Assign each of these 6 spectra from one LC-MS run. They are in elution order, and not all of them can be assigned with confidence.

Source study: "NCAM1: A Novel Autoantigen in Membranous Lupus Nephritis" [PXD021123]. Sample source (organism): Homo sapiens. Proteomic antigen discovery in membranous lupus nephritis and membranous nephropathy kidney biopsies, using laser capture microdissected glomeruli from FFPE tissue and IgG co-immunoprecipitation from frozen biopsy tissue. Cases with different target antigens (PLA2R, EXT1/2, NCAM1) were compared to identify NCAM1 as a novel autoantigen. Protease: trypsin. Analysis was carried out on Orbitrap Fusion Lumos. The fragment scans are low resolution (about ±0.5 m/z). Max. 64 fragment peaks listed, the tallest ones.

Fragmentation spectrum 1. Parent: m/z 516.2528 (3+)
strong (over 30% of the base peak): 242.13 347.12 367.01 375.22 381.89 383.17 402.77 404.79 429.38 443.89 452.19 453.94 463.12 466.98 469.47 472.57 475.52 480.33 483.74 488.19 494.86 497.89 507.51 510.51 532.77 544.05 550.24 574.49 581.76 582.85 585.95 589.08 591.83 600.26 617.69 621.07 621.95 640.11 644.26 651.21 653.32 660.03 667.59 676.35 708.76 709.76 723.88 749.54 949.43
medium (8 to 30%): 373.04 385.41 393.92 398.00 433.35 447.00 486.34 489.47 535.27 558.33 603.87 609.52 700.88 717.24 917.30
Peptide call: LQAAVDGPM(ox)DKKEE
ID confidence: 75%
Fragment matches: 447.00 y(7)(2+); 949.43 y(8); 475.52 y(8)(2+); 532.77 y(9)(2+); 617.69 y(11)(2+); 653.32 y(12)(2+); 717.24 y(13)(2+); 242.13 b(2); 510.51 precursor-H2O(3+)

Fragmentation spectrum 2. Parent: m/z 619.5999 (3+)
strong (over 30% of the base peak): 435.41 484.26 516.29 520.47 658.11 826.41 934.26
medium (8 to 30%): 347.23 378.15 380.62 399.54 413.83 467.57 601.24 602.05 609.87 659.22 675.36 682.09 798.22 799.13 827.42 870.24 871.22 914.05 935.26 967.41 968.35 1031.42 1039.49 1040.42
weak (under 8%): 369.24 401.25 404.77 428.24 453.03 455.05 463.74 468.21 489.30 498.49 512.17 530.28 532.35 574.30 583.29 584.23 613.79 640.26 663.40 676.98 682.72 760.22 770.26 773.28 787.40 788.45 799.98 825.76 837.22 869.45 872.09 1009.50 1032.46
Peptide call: ERDEAGPAPPC(cam)MM(ox)HSR
ID confidence: 50%
Other contenders: ERDEAGPAPPC(cam)M(ox)MHSR (prob. 50%)
Localization is not certain.
Source protein: Tubulointerstitial nephritis antigen-like (TINAGL1, Q9GZM7)
Fragment matches (first sequence): 837.22 y(6); 934.26 y(7); 1031.42 y(8); 516.29 y(8)(2+); 401.25 b(3); 530.28 b(4); 601.24 b(5); 658.11 b(6); 378.15 b(7)(2+); 826.41 b(8); 413.83 b(8)(2+); 798.22 b(14)(2+); 512.17 b(4)-H2O; 583.29 b(5)-H2O; 640.26 b(6)-H2O; 602.05 b(5) isotope; 659.22 b(6) isotope; 827.42 b(8) isotope; 935.26 y(7) isotope; 1032.46 y(8) isotope

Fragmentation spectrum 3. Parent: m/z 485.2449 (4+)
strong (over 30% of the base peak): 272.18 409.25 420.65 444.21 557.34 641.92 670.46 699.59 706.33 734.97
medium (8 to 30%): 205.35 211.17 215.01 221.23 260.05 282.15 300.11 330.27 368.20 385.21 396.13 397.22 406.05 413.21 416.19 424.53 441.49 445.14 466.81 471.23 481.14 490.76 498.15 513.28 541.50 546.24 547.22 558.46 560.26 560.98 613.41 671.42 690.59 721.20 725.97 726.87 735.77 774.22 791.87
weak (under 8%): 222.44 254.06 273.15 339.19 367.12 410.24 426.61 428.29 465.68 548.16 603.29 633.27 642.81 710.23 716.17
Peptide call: DPEQGLEGSLEQPASPRK
ID confidence: 60%
Fragment matches: 513.28 y(9)(2+); 706.33 y(13)(2+); 734.97 y(14)(2+); 633.27 b(12)-H2O(2+)

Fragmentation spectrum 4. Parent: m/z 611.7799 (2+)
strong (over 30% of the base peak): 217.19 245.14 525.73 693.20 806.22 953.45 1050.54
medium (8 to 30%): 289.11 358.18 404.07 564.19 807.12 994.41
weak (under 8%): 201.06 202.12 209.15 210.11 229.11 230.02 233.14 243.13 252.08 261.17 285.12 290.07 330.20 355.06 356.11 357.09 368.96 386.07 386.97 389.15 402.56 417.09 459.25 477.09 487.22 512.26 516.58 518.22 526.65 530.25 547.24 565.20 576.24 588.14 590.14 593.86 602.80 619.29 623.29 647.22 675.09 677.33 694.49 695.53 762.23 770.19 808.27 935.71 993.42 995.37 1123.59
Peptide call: EAESMATHHLP
ID confidence: 90%
Mods: none
Formula: C51H79N15O18S
Mass error: +0.3 ppm
Source protein: MAP3K12-binding inhibitory protein 1 (MBIP, Q9NS73)
Fragment matches: 229.11 y(2); 806.22 y(7); 404.07 y(7)(2+); 201.06 b(2); 330.20 b(3); 417.09 b(4); 619.29 b(6); 994.41 b(9); 389.15 a(4); 602.80 precursor-H2O(2+); 807.12 y(7) isotope; 995.37 b(9) isotope

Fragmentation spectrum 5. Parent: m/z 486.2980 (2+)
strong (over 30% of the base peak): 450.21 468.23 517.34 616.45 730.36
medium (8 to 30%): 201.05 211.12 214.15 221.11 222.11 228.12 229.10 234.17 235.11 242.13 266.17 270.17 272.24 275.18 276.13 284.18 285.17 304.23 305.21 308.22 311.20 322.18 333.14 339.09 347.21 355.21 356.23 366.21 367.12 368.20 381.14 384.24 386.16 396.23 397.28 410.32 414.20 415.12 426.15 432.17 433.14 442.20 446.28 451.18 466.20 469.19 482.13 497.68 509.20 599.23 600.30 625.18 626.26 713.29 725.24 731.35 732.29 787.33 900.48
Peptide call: KINPTASLK
ID confidence: 90%
Mods: none
Formula: C43H78N12O13
Mass error: +0.3 ppm
Source protein: Formin-1 (FMN1, Q68DA7)
Fragment matches: 347.21 y(3); 616.45 y(6); 730.36 y(7); 242.13 b(2); 356.23 b(3); 339.09 b(3)-NH3; 214.15 a(2); 731.35 y(7) isotope

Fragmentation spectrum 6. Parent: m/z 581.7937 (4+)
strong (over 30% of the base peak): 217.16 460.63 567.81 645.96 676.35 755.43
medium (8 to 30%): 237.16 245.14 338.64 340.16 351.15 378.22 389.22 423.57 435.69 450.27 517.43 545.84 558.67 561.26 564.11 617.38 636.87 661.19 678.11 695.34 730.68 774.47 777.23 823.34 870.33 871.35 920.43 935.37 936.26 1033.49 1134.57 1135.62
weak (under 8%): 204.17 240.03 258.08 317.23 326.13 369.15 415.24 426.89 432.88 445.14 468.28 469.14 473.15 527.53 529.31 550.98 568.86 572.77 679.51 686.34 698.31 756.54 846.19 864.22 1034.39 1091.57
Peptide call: NPVVHKEMVSLGDSNSHSMKK
ID confidence: 90%
Mods: none
Formula: C97H162N30O32S2
Mass error: +1.9 ppm
Source protein: Testis-expressed protein 13C (TEX13C, A0A0J9YWL9)
Fragment matches: 1033.49 y(9); 517.43 y(9)(2+); 545.84 y(10)(2+); 645.96 y(12)(2+); 935.37 b(8); 468.28 b(8)(2+); 561.26 b(10)(2+); 389.22 y(3)-NH3; 686.34 y(13)-H2O(2+); 529.31 b(5)-H2O; 936.26 b(8) isotope